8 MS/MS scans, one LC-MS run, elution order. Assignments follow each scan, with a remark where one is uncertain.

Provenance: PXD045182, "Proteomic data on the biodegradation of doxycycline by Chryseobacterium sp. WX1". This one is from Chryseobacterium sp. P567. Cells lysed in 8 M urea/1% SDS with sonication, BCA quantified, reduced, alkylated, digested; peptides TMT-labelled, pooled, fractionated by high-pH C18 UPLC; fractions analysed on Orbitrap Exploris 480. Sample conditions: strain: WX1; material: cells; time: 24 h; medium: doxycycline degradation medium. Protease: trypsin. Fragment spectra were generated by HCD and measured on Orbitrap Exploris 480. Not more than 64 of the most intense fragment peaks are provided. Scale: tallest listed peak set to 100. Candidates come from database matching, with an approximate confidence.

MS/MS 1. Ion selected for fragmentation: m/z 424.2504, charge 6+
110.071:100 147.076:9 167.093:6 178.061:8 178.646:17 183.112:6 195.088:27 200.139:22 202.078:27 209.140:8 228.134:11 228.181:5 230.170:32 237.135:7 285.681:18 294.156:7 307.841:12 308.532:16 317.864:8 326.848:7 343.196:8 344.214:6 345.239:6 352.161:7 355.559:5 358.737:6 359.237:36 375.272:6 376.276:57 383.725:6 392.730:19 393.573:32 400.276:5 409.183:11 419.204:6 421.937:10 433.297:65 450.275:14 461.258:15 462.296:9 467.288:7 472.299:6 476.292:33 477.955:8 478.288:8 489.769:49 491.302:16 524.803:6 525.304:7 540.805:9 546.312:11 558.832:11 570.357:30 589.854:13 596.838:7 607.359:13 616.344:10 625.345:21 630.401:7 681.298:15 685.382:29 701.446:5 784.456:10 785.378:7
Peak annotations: 110.071 imm. H, 167.093 int. GH-CO, 195.088 int. GH, 200.139 int. LN-CO, 209.140 int. HV-CO, 228.134 int. LN, 230.170 intact tag, 237.135 int. HV, 285.681 y3²⁺, 294.156 int. GHV, 307.841 y6³⁺, 317.864 b4³⁺, 326.848 y7³⁺, 343.196 y4²⁺, 344.214 b1, 352.161 int. HVD, 355.559 b5³⁺, 376.276 y1, 383.725 y5-H2O²⁺, 392.730 y5²⁺, 393.573 b6³⁺, 409.183 int. GHVD, 433.297 y2, 450.275 b8³⁺, 461.258 y6²⁺, 467.288 b4-H2O²⁺, 476.292 b4²⁺, 489.769 y7²⁺, 546.312 y8²⁺, 570.357 y3, 589.854 b6²⁺, 596.838 y9²⁺, 616.344 y10-H2O²⁺, 625.345 y10²⁺, 685.382 y4, 784.456 y5
Peptide candidates:
1. (tmt)-NK(tmt)P(ox)HLNIGTIGHVDHGK(tmt) [tentative, 55%]
2. (tmt)-NK(tmt)PH(ox)LNIGTIGHVDHGK(tmt) [speculative, 15%]
The site of the modification is ambiguous.
Neutral mass: 2539.459 Da

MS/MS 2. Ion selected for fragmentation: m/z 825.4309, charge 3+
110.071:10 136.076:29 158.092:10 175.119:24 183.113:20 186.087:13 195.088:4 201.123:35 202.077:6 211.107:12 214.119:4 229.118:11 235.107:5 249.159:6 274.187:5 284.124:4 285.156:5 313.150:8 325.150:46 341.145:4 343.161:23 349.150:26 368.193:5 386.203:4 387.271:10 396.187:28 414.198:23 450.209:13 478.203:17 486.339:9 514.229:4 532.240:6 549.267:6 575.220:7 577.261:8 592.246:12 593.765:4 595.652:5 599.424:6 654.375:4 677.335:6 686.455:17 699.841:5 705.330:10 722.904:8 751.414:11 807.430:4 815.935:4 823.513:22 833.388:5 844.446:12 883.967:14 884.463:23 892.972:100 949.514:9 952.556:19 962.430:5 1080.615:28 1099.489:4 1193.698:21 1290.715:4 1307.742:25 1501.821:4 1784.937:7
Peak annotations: 110.071 imm. H, 136.076 imm. Y, 158.092 y1-NH3, 175.119 y1, 186.087 int. NA, 195.088 int. GH, 201.123 a2, 211.107 b2-H2O, 214.119 int. VN, 229.118 b2, 235.107 int. AY, 274.187 y2, 284.124 int. PGE, 285.156 int. VNA, 325.150 b3-H2O, 341.145 int. PGEG, 343.161 b3, 349.150 int. NAY, 386.203 a4, 387.271 y3, 396.187 b4-H2O, 414.198 b4, 478.203 int. PGEGH, 486.339 y4, 549.267 a5, 577.261 b5, 592.246 int. PGEGHN, 599.424 y5, 654.375 y11²⁺, 686.455 y6, 722.904 y12²⁺, 751.414 y13²⁺, 807.430 y14-NH3²⁺, 815.935 y14²⁺, 823.513 y7, 844.446 y15²⁺, 883.967 y16-H2O²⁺, 884.463 y16-NH3²⁺, 892.972 y16²⁺, 949.514 y17²⁺, 952.556 y8, 1080.615 y9, 1193.698 y10, 1290.715 y11-NH3, 1307.742 y11, 1501.821 y13, 1784.937 y16
Peptide candidates:
1. EVNAYIPGEGHNLQEHSIVLVR [firm, 99%]
Neutral mass: 2473.271 Da

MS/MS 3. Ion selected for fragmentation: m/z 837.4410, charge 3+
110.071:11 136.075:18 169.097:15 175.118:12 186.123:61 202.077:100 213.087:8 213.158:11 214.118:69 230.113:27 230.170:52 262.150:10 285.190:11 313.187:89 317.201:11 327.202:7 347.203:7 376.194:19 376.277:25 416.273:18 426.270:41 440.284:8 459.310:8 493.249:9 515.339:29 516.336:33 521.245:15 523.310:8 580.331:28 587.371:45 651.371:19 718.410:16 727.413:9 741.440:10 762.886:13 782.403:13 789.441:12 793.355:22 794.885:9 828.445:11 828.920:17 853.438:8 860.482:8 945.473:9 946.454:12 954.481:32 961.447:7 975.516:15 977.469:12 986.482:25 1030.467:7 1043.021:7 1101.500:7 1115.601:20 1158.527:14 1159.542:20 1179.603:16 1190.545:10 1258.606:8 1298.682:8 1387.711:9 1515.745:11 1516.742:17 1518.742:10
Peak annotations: 110.071 imm. H, 186.123 a2, 214.118 b2, 230.113 int. ASA, 230.170 intact tag, 285.190 a3, 313.187 b3, 376.277 y1, 426.270 b4, 459.310 y2-CH4SO, 516.336 y3-CH4SO, 521.245 int. PQSAH, 523.310 y2, 580.331 y3, 587.371 y4-CH4SO, 651.371 y4, 718.410 y5-CH4SO, 782.403 y5, 794.885 y14²⁺, 853.438 y6, 860.482 y7-CH4SO, 954.481 y18-CH4SO²⁺, 977.469 y18-H2O²⁺, 986.482 y18²⁺, 1043.021 y19²⁺, 1115.601 y10-CH4SO, 1179.603 y10, 1387.711 y13-CH4SO
Peptide candidates:
1. NVVLIPQSAHGTNPASAAMAGM(ox)K(tmt) [firm, 99%]
Neutral mass: 2509.301 Da

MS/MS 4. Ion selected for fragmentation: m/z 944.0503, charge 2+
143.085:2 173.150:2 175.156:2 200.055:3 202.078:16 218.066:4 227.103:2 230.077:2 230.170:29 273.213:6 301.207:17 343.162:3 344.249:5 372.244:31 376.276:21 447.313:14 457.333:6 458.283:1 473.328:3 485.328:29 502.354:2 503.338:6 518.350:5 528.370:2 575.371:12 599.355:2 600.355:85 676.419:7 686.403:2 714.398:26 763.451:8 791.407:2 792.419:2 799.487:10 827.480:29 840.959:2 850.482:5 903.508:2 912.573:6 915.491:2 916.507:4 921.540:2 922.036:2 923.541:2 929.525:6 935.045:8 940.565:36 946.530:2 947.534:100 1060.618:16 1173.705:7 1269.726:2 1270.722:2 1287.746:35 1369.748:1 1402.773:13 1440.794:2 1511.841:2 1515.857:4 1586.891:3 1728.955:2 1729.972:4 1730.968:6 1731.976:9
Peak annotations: 230.077 int. N(deam)N, 230.170 intact tag, 273.213 a1, 301.207 b1, 343.162 int. LN(deam)N, 344.249 a2, 372.244 b2, 376.276 y1, 447.313 y2, 457.333 a3, 485.328 b3, 518.350 y3, 575.371 y4, 600.355 b4, 676.419 y5, 686.403 a5, 714.398 b5, 763.451 y6, 799.487 a6, 827.480 b6, 850.482 y7, 912.573 a7, 923.541 b7-NH3, 929.525 y8-H2O, 935.045 parent-H2O²⁺, 940.565 b7, 947.534 y8, 1060.618 y9, 1173.705 y10, 1269.726 y11-H2O, 1270.722 y11-NH3, 1287.746 y11, 1369.748 b12, 1402.773 y12, 1440.794 b13, 1515.857 y13, 1586.891 y14
Peptide candidates:
1. (tmt)-AALN(deam)NIIPSSTGAAK(tmt) [firm, 99%]
Neutral mass: 1886.086 Da

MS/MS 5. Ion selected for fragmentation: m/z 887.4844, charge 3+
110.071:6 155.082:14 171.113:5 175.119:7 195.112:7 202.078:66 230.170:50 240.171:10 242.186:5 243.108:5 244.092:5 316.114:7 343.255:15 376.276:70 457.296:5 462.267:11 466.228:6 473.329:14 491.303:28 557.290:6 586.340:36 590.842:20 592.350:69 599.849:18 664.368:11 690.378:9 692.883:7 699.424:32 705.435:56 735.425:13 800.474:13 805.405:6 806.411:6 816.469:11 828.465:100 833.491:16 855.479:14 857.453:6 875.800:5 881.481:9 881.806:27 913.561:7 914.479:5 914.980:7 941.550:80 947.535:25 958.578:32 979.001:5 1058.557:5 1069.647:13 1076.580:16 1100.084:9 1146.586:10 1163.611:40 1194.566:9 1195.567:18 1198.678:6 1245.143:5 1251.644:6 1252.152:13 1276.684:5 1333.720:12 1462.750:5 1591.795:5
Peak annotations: 171.113 int. GL, 230.170 intact tag, 243.108 int. NQ, 244.092 int. NE, 316.114 int. EEG, 376.276 y1, 491.303 y2, 590.842 b8-H2O²⁺, 592.350 y3, 599.849 b8²⁺, 664.368 b9²⁺, 692.883 b10²⁺, 705.435 y4, 816.469 y5-NH3, 833.491 y5, 857.453 b13²⁺, 881.481 parent-H2O³⁺, 881.806 parent-NH3³⁺, 914.479 b14²⁺, 914.980 b14²⁺ iso1, 947.535 y6, 1058.557 y7-H2O, 1069.647 b7, 1076.580 y7, 1146.586 y8-NH3, 1163.611 y8, 1198.678 b8, 1276.684 y9, 1333.720 y10, 1462.750 y11, 1591.795 y12
Peptide candidates:
1. INELELK(tmt)EEGLSENQLTDK(tmt) [firm, 99%]
Neutral mass: 2659.431 Da

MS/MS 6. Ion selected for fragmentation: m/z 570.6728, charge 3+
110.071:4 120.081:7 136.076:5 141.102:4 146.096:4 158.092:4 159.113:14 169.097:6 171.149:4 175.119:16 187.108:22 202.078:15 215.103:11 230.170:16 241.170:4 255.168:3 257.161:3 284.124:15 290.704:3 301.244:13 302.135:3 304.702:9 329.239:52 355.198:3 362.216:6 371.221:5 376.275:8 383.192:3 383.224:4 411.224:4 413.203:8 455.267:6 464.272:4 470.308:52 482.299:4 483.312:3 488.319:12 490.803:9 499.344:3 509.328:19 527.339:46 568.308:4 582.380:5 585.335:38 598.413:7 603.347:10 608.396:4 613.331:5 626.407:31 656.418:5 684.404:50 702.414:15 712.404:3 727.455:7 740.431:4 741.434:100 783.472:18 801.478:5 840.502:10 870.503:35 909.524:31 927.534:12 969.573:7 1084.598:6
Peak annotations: none
Peptide candidates: no confident match
Neutral mass: 1708.997 Da

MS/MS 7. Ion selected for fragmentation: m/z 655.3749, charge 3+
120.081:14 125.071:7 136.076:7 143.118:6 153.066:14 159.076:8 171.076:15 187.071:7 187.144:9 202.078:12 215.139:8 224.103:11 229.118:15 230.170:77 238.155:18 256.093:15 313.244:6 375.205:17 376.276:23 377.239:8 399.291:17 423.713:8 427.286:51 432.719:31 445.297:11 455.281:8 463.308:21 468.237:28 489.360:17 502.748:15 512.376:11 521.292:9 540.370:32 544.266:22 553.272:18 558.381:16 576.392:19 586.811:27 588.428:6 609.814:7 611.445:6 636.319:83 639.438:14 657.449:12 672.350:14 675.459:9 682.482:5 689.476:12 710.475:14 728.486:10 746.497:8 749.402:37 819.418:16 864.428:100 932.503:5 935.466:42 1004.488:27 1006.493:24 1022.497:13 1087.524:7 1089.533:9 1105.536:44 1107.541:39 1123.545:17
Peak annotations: none
Peptide candidates: unknown
Neutral mass: 1963.103 Da

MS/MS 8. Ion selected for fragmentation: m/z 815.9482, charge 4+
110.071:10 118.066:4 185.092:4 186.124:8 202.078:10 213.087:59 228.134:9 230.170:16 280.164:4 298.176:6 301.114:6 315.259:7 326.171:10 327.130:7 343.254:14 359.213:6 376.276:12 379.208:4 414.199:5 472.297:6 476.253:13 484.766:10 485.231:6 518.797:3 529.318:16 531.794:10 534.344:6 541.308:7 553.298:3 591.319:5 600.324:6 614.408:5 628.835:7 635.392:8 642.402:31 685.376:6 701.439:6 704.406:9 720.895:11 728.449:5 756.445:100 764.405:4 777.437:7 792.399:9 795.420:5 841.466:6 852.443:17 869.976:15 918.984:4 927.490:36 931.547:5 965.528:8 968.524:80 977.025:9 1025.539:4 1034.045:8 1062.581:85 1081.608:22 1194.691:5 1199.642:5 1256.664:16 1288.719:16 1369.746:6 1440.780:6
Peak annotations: 110.071 imm. H, 185.092 int. PD-CO, 213.087 int. PD, 228.134 int. LN, 230.170 intact tag, 301.114 int. N(deam)GGA, 326.171 int. PDI, 327.130 int. NPD, 359.213 b1, 376.276 y1, 379.208 int. ALGH, 472.297 b2, 529.318 b3, 531.794 y8²⁺, 534.344 y3, 553.298 int. PDILN, 591.319 y9-H2O²⁺, 600.324 y9²⁺, 614.408 a4, 628.835 y10²⁺, 635.392 y4, 642.402 b4, 685.376 y11²⁺, 720.895 y12²⁺, 728.449 a5, 756.445 b5, 777.437 y13²⁺, 795.420 y5, 841.466 y15²⁺, 852.443 y6, 869.976 y16²⁺, 918.984 y17-NH3²⁺, 927.490 y17²⁺, 965.528 y7, 968.524 b7, 977.025 y18²⁺, 1025.539 y19-NH3²⁺, 1034.045 y19²⁺, 1062.581 y8, 1081.608 b8, 1194.691 b9, 1199.642 y9, 1256.664 y10, 1369.746 y11, 1440.780 y12
Peptide candidates:
1. (tmt)-ELGLNPDILNVN(deam)GGAIALGHPLGC(cam)TGTK(tmt) [good, 90%]
Neutral mass: 3259.764 Da